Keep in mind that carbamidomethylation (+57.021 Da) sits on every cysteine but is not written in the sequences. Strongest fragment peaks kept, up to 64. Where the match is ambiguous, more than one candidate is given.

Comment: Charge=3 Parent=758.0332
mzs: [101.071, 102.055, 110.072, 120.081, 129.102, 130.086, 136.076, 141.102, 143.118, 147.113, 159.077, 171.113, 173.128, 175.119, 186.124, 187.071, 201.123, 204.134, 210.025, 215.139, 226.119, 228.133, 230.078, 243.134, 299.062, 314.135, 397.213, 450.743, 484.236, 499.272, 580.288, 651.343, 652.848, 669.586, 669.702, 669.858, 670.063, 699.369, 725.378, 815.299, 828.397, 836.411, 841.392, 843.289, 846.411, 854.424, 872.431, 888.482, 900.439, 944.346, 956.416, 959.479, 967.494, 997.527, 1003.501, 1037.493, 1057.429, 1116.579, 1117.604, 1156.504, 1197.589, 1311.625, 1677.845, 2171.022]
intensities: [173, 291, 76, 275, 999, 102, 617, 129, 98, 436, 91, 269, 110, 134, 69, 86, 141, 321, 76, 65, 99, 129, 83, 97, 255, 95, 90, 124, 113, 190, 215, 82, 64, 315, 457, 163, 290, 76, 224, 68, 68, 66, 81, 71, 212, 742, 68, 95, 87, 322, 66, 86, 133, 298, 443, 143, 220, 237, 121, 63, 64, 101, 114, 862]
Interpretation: TPGEGEDEEIVLDENKLAEGK, very high, 99%
Monoisotopic mass: 2271.0754 Da
Explained intensity: 40%
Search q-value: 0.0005
Protein: Prolyl endopeptidase (Tb11.52.0003, Q382P7)
Position in protein: 124-144
Species: Trypanosoma brucei
Explained peaks: y1 = 147.11, y2 = 204.13, y8 = 888.48, y9 = 1003.50, y10 = 1116.58, y19++ = 1037.49, y20 = 2171.02, b8 = 815.30, b9 = 944.35, b10 = 1057.43, b11 = 1156.50, y1-H2O = 129.10, y1-NH3 = 130.09, y2-H2O = 186.12, a2 = 171.11, a3 = 228.13, imm. E = 102.06

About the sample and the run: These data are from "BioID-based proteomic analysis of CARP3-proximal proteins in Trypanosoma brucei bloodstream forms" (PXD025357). This one is from Trypanosoma brucei. Sample details: material: cells; time: bloodstream form. The digestion used trypsin. Data acquired on Q Exactive. These are deconvoluted peaks, so an ion of higher charge, the precursor included, can appear at its 1+ m/z.